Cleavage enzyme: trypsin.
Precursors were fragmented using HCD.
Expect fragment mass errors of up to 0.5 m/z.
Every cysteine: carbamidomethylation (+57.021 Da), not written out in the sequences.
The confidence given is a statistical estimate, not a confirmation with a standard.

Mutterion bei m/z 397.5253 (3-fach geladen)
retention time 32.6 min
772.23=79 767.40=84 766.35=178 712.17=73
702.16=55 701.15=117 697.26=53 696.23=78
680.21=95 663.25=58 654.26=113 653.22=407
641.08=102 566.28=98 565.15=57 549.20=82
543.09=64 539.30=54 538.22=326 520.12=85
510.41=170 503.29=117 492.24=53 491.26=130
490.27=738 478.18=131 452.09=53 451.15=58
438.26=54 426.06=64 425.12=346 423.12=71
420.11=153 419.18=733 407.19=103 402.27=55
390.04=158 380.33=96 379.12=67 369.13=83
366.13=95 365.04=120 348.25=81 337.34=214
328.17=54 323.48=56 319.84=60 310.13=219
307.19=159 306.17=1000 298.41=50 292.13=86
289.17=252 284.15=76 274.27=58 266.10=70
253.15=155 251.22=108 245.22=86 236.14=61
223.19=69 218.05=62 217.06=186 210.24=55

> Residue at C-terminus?
Arginine, R.

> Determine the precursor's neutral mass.
The neutral mass is 1189.554 Da, from (m/z − 1.00728) × 3.

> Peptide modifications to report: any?
No, none to report.

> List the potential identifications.
DGDHIYAIMR
ID confidence: secure, 99%

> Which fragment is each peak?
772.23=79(b7) 767.40=84(y6+i) 766.35=178(y6) 712.17=73(unknown)
702.16=55(unknown) 701.15=117(unknown) 697.26=53(unknown) 696.23=78(unknown)
680.21=95(unknown) 663.25=58(unknown) 654.26=113(y5+i) 653.22=407(y5)
641.08=102(unknown) 566.28=98(unknown) 565.15=57(unknown) 549.20=82(unknown)
543.09=64(unknown) 539.30=54(unknown) 538.22=326(b5 or y9^2) 520.12=85(unknown)
510.41=170(unknown) 503.29=117(unknown) 492.24=53(unknown) 491.26=130(y4+i)
490.27=738(y4) 478.18=131(unknown) 452.09=53(unknown) 451.15=58(unknown)
438.26=54(unknown) 426.06=64(b4+i) 425.12=346(b4) 423.12=71(unknown)
420.11=153(y3+i) 419.18=733(y3) 407.19=103(b4-H2O) 402.27=55(unknown)
390.04=158(unknown) 380.33=96(unknown) 379.12=67(unknown) 369.13=83(unknown)
366.13=95(unknown) 365.04=120(unknown) 348.25=81(unknown) 337.34=214(unknown)
328.17=54(unknown) 323.48=56(unknown) 319.84=60(unknown) 310.13=219(unknown)
307.19=159(unknown) 306.17=1000(y2) 298.41=50(unknown) 292.13=86(unknown)
289.17=252(unknown) 284.15=76(unknown) 274.27=58(unknown) 266.10=70(unknown)
253.15=155(unknown) 251.22=108(unknown) 245.22=86(unknown) 236.14=61(unknown)
223.19=69(unknown) 218.05=62(unknown) 217.06=186(unknown) 210.24=55(unknown)

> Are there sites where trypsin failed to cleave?
No.

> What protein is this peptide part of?
Polyketide synthase PksN (pksN, O31782), residues 1342 to 1351.

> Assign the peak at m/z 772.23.
That peak, m/z 772.23, is b7: the first 7 residues (DGDHIYA), charge 1+.